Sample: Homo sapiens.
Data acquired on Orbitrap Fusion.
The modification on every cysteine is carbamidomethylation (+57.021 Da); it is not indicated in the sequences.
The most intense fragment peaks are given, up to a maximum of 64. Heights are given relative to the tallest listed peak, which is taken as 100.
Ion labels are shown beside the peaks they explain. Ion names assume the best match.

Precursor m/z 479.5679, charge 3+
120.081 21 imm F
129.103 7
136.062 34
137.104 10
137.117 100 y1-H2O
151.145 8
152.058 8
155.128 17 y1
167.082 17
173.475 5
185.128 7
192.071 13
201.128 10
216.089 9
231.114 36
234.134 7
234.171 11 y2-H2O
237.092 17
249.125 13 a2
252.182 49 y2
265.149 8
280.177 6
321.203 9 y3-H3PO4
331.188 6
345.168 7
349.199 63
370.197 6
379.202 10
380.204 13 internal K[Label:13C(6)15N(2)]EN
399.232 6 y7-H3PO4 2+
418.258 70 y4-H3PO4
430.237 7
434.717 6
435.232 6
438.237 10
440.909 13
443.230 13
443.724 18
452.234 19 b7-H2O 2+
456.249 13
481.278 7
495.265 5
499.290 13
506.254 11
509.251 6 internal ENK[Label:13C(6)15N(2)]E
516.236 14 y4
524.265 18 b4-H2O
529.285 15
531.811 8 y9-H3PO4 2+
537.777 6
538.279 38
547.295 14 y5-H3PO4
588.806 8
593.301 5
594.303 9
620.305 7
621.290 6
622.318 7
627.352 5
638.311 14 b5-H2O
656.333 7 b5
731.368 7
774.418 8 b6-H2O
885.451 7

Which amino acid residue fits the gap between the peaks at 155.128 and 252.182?
That is a gap of 97.054, so it matches proline (P) (residue mass 97.053).

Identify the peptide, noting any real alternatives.
EFK[Label:13C(6)15N(2)]ENK[Label:13C(6)15N(2)]EPS[Phospho]PK[Label:13C(6)15N(2)] [very strong, 99%]

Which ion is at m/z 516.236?
mz=516.236; ion=y4; description=the last 4 residues (PSPK), charge 1+

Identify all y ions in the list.
y1, y2 and y4.